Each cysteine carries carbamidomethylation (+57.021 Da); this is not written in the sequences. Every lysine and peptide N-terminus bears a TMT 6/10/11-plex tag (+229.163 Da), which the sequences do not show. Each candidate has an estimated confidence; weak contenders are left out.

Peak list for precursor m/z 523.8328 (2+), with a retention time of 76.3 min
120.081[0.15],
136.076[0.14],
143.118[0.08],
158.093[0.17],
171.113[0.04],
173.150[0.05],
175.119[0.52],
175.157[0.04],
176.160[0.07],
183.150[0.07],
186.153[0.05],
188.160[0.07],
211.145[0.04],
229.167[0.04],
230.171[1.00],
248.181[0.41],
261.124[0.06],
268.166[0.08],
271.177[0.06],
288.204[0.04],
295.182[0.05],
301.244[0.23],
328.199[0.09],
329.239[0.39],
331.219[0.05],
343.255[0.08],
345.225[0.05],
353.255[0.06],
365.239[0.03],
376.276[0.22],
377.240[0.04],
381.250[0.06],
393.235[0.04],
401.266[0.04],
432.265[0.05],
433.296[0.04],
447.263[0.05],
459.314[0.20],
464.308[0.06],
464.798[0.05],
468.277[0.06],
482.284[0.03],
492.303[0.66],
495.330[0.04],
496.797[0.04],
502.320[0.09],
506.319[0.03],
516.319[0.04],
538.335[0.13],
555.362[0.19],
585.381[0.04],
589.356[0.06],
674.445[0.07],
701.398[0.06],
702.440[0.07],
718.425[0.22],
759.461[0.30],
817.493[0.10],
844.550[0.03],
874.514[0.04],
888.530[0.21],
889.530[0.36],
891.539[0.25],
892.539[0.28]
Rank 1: VYPLGLR
Confidence: 0.99
PTMs: only the fixed ones
Formula: C47[13C]4H84N11[15N]O11
Mass error: +2.2 ppm
Intensity explained: 58%
Cleavages seen: 6 of 6
Protein's organism: Mus musculus
Observed mass: 1045.651 Da
Residues the ladder does not order: none
What each peak is:
136.08  imm Y
143.12  internal LG-CO
158.09  y1-NH3
171.11  internal LG
175.12  y1
183.15  internal PL-CO
211.15  internal PL
230.17  tag ion
261.12  internal YP
268.17  internal PLG
271.18  y2-NH3
288.20  y2
301.24  a1
328.20  y3-NH3
329.24  b1
345.23  y3
381.25  internal PLGL
464.31  a2
492.30  b2
538.34  y5-NH3
555.36  y5
589.36  b3
674.45  a4
701.40  y6-NH3
702.44  b4
718.43  y6
759.46  b5

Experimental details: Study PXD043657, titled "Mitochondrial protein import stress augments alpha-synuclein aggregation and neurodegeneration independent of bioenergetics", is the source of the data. Biological source: Mus musculus. The sample: material: spinal cord, Triton X-100 insoluble fraction; extract: 0.5% Triton X-100 insoluble fraction. Cleaved with trypsin. Acquired on Orbitrap Fusion Lumos.